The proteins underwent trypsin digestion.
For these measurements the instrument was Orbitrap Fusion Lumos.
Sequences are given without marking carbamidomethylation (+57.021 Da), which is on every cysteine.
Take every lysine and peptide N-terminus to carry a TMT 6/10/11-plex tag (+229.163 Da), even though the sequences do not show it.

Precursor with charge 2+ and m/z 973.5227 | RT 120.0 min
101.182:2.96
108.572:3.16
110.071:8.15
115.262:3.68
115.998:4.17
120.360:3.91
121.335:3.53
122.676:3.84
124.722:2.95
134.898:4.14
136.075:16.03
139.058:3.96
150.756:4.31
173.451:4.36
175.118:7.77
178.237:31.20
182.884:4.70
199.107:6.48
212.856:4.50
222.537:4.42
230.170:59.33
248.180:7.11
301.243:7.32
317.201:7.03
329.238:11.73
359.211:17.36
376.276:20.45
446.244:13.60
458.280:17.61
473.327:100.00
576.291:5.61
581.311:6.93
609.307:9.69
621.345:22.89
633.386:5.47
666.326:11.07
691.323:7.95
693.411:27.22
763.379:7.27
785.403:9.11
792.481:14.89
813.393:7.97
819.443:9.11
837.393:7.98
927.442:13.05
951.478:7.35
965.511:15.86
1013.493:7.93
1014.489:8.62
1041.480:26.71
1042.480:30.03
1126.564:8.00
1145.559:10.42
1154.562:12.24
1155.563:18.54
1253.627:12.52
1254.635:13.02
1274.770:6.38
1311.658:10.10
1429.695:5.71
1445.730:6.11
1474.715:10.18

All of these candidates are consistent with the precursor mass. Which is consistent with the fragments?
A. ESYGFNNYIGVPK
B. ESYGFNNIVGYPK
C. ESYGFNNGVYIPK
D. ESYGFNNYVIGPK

The answer is B.

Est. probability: 99%
Fragment assignments: 136.08: immonium Y, 230.17: intact tag, 359.21: b1, 376.28: y1, 446.24: b2, 473.33: y2, 581.31: a3, 609.31: b3, 666.33: b4, 693.41: y4, 785.40: a5, 792.48: y5, 813.39: b5, 927.44: b6, 1013.49: a7, 1014.49: a7 iso1, 1041.48: b7, 1042.48: b7 iso1, 1126.56: a8, 1154.56: b8, 1253.63: b9, 1254.64: b9 iso1